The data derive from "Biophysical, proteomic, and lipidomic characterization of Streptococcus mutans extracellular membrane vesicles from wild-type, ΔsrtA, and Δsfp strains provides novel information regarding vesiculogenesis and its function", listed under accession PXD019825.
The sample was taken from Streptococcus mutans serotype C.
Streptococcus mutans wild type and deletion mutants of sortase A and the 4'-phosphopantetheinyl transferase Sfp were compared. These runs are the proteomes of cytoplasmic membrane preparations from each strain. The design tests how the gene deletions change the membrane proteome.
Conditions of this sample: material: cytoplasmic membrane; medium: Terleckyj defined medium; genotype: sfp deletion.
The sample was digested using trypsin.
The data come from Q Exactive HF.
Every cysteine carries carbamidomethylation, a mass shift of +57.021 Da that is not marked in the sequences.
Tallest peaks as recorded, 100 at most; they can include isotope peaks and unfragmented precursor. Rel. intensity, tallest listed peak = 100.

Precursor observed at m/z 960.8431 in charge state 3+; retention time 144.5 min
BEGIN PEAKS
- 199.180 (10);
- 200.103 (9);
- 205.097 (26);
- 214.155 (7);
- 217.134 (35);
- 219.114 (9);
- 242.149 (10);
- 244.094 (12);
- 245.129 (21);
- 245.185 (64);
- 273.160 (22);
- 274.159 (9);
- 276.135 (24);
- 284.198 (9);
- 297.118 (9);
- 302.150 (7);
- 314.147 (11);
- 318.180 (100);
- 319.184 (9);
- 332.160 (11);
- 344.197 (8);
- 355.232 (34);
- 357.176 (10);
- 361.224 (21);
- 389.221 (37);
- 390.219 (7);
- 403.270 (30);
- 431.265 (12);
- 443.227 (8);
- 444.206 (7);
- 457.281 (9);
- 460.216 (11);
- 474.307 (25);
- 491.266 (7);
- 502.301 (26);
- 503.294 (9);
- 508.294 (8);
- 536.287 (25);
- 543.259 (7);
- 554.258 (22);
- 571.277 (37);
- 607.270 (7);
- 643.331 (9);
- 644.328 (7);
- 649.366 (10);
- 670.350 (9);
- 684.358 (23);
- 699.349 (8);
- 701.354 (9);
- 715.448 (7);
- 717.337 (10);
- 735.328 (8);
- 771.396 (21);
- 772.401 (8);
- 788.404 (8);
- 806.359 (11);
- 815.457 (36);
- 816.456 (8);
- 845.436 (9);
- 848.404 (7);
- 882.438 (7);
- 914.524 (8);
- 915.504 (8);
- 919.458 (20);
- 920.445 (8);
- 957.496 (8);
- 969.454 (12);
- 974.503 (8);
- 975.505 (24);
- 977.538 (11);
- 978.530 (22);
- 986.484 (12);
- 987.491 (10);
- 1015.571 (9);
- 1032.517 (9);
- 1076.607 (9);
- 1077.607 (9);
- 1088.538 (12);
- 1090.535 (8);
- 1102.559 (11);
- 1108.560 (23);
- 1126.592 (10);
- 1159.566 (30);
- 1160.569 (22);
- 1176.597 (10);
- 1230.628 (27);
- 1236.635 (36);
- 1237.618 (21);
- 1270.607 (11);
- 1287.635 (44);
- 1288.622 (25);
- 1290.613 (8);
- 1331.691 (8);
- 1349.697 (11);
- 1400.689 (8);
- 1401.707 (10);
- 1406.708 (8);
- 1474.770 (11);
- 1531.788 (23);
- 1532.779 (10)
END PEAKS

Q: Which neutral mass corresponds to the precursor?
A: The expression (m/z − 1.00728) × 3 evaluates to 2879.507 Da.

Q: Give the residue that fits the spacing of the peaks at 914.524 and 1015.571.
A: They sit 101.047 apart, and that matches threonine (T) (residue mass 101.048).

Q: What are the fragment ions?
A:
ion	m/z
y2	245.185
y7	815.457
y8	914.524
y9	1015.571
y9 2+	508.294
y13	1474.770
y14	1531.788
b2	205.097
b3	318.180
b4	431.265
b5	502.301
b6	649.366
b11	1108.560
b12	1236.635
b13	1349.697
b14	1406.708
y3-H2O	355.232
y6-NH3	670.350
y10-NH3	1126.592
b10-H2O	975.505
b11-H2O	1090.535
b13-H2O	1331.691
a4	403.270
a5	474.307
AFG internal	276.135
GPF internal	302.150
PFS-H2O internal	314.147
PFS internal	332.160
LDQ internal	357.176
SLDQ internal	444.206
PFSQ internal	460.216
b3 isotope	319.184
y7 isotope	816.456
y14 isotope	1532.779

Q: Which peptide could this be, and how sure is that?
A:
1) FGLIAFGSSLDQIGPFSQTVKENAQLL - 0.99

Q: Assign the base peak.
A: The peak at m/z 318.180 is the ion b3, which here means the first 3 residues (FGL), charge 1+.

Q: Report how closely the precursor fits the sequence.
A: The computed m/z is 960.8429; the error is therefore +0.2 ppm.

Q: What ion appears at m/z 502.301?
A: The peak at m/z 502.301 belongs to b5, i.e. the first 5 residues (FGLIA), charge 1+.